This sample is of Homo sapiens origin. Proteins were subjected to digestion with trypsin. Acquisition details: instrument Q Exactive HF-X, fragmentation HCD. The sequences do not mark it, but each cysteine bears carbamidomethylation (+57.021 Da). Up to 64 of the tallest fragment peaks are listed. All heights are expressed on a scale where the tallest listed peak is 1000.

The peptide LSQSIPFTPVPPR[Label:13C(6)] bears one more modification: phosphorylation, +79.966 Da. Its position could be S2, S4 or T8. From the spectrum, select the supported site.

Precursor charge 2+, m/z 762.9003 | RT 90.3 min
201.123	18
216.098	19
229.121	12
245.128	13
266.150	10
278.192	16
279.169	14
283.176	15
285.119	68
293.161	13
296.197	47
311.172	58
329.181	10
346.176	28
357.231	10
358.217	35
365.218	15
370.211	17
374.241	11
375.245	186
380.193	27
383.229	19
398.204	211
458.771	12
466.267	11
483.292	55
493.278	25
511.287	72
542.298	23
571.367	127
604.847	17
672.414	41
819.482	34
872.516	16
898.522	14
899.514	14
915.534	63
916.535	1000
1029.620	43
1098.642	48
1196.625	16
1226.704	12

ion(s): b2 at 201.123, b3 at 329.181 and y10 at 1196.625 | fits: S4 | does not fit: S2. The ion evidence from y6 at 672.414, y8 at 916.535 and y9 at 1029.620 matches a modified S4 and not a modification on T8. Site: S4. Peptide: LSQS[Phospho]IPFTPVPPR[Label:13C(6)].

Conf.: near certain
Fragment ions:
* 201.123 = b2
* 216.098 = internal-SQ
* 245.128 = internal-PF
* 278.192 = y2
* 311.172 = b3-H2O
* 329.181 = b3
* 346.176 = internal-PFT
* 358.217 = y3-NH3
* 375.245 = y3
* 398.204 = b4-H3PO4
* 458.771 = y8++
* 511.287 = b5-H3PO4
* 542.298 = internal-PFTPV
* 571.367 = y5
* 672.414 = y6
* 819.482 = y7
* 898.522 = y8-H2O
* 899.514 = y8-NH3
* 916.535 = y8
* 1029.620 = y9
* 1098.642 = y10-H3PO4
* 1196.625 = y10
* 1226.704 = y11-H3PO4